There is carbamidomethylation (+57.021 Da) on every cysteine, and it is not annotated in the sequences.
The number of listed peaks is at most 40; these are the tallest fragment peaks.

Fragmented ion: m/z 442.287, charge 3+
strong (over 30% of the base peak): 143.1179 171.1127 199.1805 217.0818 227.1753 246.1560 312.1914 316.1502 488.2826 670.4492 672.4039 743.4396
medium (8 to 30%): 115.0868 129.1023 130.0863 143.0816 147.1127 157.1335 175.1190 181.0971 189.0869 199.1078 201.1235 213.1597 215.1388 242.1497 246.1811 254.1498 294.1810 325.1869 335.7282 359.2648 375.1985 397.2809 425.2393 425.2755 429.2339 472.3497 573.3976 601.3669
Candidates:
1. LISEVLPTLLVK | 0.99
PTMs: none; Explained intensity: 42%; Cleavages seen: 7 of 11; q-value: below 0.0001; Stretches of unproven order: S3-L6
What each peak is: y1-H2O (129.1023), y1-NH3 (130.0863), y1 (147.1127), a2 (199.1805), b2 (227.1753), y2 (246.1811), internal LPT-H2O (294.1810), internal LPT (312.1914), internal SEV (316.1502), y6²⁺ (335.7282), y3 (359.2648), b4-H2O (425.2393), internal LPTL (425.2755), internal ISEV (429.2339), y4 (472.3497), y5 (573.3976), y6 (670.4492)
Probably co-isolated: GIAAASLAAILEAR (3+), giving b2 (171.1127), y1 (175.1190), b3 (242.1497), y2 (246.1560), y3 (375.1985), y4 (488.2826), y5 (601.3669), y6 (672.4039), y7 (743.4396)

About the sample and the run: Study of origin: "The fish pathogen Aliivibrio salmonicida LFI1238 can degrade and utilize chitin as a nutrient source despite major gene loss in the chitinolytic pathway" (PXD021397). Species of origin: Aliivibrio salmonicida LFI1238. Conditions of this sample: strain: LFI1238; medium: minimal medium with 1% beta-chitin as sole carbon source; time: mid-exponential phase. The protein sample was treated with trypsin for digestion. MS2 spectra: HCD, acquired on Q Exactive.